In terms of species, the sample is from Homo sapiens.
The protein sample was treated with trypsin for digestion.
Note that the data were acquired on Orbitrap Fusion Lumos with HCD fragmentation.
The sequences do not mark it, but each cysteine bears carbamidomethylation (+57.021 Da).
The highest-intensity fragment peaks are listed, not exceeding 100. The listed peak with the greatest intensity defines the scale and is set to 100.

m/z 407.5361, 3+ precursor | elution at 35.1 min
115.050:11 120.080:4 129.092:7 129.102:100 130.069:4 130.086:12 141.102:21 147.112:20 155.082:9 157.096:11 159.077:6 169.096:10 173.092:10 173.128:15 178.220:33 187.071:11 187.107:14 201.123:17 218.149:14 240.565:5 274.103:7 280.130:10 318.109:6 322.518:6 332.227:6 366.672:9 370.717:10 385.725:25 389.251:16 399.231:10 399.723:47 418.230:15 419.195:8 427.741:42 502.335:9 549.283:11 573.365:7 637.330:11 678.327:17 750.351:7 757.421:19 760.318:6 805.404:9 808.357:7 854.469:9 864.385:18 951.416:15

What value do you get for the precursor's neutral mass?
It comes to 1219.586 Da, via (m/z − 1.00728) × 3.

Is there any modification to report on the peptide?
Modified: yes (a diglycine remnant of ubiquitin on K9).

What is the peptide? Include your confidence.
GVLSGEECK[GG]K
ID confidence: 0.99

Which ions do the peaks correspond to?
129.102 a2
147.112 y1
864.385 y6
678.327 y4
389.251 y2
951.416 y7
130.086 y1-NH3
157.096 b2
549.283 y3
274.103 int SGE